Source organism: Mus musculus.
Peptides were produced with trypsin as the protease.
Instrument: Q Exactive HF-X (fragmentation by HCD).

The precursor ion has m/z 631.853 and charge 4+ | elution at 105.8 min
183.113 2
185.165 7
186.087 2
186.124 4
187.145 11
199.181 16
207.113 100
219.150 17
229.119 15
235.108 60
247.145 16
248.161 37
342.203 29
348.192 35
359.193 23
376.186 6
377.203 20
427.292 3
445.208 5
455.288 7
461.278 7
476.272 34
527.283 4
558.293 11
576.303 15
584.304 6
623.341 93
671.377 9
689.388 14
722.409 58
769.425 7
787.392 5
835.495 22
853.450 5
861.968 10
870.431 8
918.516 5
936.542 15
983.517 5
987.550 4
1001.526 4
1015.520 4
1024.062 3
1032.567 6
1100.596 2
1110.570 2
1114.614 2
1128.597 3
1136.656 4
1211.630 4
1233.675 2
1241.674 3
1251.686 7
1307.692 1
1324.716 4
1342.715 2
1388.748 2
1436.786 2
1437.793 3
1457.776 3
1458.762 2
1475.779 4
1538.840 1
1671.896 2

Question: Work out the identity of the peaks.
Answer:
internal NA	186.087
internal GK	186.124
a(2)	207.113
internal VF-CO	219.150
internal LD	229.119
b(2)	235.108
internal VF	247.145
y(2)	248.161
internal LLD	342.203
b(3)	348.192
y(3)-H2O	359.193
internal FVE	376.186
y(3)	377.203
internal LTLV	427.292
internal LLDL	455.288
b(4)	461.278
y(4)	476.272
b(5)-H2O	558.293
b(5)	576.303
y(5)	623.341
b(6)-H2O	671.377
b(6)	689.388
y(6)	722.409
y(14)²⁺	769.425
y(7)	835.495
y(16)-NH3²⁺	853.450
y(16)²⁺	861.968
y(17)²⁺	918.516
y(8)	936.542
b(9)	987.550
y(19)-NH3²⁺	1024.062
y(19)²⁺	1032.567
b(11)-NH3	1128.597
y(10)	1136.656
y(11)-H2O	1233.675
y(11)	1251.686
b(13)	1388.748
b(14)-H2O	1457.776
b(14)-NH3	1458.762
b(14)	1475.779
b(16)-H2O	1671.896

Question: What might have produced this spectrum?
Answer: SFLLDLLNATGKDSLTLVFVETK - 0.99